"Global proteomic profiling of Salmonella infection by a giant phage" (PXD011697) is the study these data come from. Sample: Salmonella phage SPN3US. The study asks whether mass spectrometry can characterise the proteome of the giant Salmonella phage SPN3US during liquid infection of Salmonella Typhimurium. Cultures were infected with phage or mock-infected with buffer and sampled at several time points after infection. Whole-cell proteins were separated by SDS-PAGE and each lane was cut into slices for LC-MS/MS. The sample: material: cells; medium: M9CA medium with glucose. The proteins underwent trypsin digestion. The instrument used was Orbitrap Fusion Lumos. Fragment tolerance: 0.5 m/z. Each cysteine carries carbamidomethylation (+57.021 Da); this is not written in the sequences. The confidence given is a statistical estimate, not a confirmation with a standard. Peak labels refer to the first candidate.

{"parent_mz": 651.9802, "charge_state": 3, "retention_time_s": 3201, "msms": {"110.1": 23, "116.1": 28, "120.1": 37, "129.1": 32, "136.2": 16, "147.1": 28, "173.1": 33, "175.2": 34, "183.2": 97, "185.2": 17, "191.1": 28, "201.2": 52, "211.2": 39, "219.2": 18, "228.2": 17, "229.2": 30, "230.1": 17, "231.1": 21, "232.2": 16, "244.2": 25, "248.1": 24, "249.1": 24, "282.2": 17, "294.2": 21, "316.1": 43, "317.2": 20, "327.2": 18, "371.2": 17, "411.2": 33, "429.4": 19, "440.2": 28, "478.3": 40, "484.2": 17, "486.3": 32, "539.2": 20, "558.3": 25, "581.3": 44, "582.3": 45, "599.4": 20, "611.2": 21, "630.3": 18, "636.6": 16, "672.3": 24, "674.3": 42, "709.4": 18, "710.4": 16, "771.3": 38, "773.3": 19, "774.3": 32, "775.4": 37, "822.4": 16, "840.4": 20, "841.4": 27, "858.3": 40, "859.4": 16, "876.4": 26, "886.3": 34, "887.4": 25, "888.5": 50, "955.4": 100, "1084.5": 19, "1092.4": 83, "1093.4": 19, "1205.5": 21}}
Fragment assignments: 110.1 = imm. H | 129.1 = y1-H2O | 136.2 = imm. Y | 147.1 = y1 | 173.1 = a2 | 201.2 = b2 | 231.1 = y2-NH3 | 248.1 = y2 | 282.2 = b3-H2O | 411.2 = y3 | 478.3 = y8++ | 611.2 = y5 | 636.6 = y11++ | 672.3 = b13++ | 771.3 = y6 | 840.4 = y7-H2O | 841.4 = y7-NH3 | 858.3 = y7 | 859.4 = y7 M+1 | 886.3 = b9 | 955.4 = y8
Proposed peptides:
* ISVMGHGM[Oxidation]GIPSCSIYTK	70%
* ISVM[Oxidation]GHGMGIPSCSIYTK	25%
Positional isomers that this scan does not fully resolve.
Precursor neutral mass: 1952.919 Da